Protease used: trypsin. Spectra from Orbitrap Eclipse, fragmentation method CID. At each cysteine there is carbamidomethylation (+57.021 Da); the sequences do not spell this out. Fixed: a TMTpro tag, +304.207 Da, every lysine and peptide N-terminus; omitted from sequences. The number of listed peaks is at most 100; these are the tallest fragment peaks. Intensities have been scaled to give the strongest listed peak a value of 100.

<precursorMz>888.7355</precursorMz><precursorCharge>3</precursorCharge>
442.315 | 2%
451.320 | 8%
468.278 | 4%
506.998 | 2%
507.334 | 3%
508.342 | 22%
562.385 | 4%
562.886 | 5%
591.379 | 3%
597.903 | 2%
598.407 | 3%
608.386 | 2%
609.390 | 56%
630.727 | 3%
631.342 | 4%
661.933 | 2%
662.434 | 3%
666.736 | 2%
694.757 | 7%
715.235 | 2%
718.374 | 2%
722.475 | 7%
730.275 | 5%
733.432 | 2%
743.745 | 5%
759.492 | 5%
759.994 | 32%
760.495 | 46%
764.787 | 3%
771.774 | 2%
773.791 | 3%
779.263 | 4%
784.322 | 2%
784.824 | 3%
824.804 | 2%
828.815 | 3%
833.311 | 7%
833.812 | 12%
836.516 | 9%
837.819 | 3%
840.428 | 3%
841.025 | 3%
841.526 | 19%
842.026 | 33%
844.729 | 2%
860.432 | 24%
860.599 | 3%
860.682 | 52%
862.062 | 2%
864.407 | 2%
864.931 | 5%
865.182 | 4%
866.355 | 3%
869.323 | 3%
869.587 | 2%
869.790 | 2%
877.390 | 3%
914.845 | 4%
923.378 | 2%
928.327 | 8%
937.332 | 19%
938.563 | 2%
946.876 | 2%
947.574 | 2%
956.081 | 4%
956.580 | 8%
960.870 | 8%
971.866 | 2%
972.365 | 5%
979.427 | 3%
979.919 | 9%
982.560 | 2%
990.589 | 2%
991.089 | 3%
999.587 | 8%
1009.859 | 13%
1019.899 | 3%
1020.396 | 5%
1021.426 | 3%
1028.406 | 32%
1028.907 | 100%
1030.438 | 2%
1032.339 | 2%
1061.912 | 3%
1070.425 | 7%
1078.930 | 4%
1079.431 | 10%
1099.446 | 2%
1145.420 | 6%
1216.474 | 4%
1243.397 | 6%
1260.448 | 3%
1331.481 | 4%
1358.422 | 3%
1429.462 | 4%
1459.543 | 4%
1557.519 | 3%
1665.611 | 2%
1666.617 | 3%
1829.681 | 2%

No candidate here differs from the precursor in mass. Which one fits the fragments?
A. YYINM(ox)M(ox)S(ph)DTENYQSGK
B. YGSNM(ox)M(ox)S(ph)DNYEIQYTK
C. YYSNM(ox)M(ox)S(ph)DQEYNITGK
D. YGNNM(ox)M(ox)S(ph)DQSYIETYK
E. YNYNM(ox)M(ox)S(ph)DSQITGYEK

C

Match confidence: fairly high
Marked peaks: 609.390: y3 | 508.342: y2 | 836.516: y5 | 451.320: y1 | 999.587: y6 | 722.475: y4 | 468.278: b1 | 631.342: b2 | 591.379: y3-H2O | 1666.617: b10 M+1 | 1665.611: b10 | 718.374: b3 | 982.560: y6-NH3